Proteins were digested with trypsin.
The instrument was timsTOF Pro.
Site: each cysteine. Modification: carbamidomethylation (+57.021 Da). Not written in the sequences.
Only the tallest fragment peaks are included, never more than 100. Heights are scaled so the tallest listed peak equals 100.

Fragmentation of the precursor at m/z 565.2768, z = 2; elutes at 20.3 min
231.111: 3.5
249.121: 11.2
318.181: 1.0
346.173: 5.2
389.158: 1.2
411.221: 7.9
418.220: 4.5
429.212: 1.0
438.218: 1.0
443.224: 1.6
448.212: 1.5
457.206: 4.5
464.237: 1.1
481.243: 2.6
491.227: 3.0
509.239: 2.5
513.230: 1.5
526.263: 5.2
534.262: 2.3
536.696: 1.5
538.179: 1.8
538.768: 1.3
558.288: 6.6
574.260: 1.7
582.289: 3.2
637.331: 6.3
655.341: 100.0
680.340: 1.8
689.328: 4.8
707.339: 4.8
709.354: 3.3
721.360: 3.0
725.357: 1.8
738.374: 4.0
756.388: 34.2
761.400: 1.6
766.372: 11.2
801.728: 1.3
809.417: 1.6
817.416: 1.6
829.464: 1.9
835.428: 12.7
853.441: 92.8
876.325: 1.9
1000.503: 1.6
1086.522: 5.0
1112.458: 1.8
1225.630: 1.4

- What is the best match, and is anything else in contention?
  1. EFPTPFTYK: 0.99

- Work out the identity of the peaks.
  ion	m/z
a2	249.121
a3	346.173
y3	411.221
y7-H2O++	418.220
internal FPTP	443.224
b4-H2O	457.206
internal PFTY	509.239
y4	558.288
y5-H2O	637.331
y5	655.341
internal PTPFTY	707.339
y6-H2O	738.374
y6	756.388
y7-H2O	835.428
y7	853.441
y8	1000.503

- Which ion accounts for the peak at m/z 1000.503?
  m/z 1000.503 is identified as y8, representing the last 8 residues (FPTPFTYK), charge 1+.